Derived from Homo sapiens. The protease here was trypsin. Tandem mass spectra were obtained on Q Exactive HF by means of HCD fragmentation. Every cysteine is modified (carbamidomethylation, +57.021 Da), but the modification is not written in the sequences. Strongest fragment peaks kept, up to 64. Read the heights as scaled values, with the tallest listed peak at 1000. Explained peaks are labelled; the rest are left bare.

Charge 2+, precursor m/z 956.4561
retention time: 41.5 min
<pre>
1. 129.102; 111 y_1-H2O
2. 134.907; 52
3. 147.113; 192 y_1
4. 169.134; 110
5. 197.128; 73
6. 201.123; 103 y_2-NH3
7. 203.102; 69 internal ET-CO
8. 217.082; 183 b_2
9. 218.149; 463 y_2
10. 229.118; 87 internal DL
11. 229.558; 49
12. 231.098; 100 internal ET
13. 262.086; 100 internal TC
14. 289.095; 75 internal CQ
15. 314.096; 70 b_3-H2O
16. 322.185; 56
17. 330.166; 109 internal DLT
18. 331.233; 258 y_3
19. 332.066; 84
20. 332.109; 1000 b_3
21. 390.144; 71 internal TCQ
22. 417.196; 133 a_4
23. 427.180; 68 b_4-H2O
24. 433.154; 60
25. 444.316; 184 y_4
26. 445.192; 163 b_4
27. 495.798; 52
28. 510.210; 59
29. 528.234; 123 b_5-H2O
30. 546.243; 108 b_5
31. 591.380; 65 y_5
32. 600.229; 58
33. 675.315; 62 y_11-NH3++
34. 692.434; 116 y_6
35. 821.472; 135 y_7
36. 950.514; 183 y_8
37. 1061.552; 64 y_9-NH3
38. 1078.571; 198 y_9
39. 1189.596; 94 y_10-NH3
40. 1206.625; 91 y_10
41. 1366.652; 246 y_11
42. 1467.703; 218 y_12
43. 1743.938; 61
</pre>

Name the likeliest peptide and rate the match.
1. TDDLTCQQEETFLLAK, probability 0.99

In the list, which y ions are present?
y1, y2, y3, y4, y5, y6, y7, y8, y9, y10, y11 and y12.

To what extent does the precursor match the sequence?
theoretical_mz=956.4539; error=+2.3 ppm.